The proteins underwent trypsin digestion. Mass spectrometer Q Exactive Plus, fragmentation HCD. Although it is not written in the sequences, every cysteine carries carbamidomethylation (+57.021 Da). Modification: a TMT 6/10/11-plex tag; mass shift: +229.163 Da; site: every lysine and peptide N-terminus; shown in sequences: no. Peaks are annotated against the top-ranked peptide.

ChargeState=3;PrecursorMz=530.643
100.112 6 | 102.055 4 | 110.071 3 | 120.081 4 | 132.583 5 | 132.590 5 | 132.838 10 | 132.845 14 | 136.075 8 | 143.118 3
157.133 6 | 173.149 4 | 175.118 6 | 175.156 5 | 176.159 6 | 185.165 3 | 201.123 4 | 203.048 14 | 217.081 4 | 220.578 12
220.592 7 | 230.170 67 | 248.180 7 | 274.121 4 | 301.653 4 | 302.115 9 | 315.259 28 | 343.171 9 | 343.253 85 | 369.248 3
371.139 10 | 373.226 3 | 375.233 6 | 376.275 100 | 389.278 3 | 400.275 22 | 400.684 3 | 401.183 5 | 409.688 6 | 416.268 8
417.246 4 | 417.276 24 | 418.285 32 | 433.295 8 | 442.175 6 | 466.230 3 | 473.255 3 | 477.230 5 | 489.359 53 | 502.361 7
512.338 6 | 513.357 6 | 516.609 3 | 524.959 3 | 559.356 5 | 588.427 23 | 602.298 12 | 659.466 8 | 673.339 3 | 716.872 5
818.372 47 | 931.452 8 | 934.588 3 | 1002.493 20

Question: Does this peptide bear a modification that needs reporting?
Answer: No modification to report.

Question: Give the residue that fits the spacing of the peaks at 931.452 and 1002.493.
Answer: The gap comes to 71.041. The residue that fits is alanine (A), residue mass 71.037.

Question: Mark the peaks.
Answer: 376.28 is y1 +K, 489.36 is y2 +L, 588.43 is y3 +V, 659.47 is y4 +A, 373.23 is y8+++, 473.26 is b2 +DQ, 602.30 is b3 +E, 818.37 is b5 +TD, 931.45 is b6 +L, 1002.49 is b7 +A, 102.06 is immonium E, 230.17 is cleaved tag

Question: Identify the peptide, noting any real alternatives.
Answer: DQETDLAVLK [99%]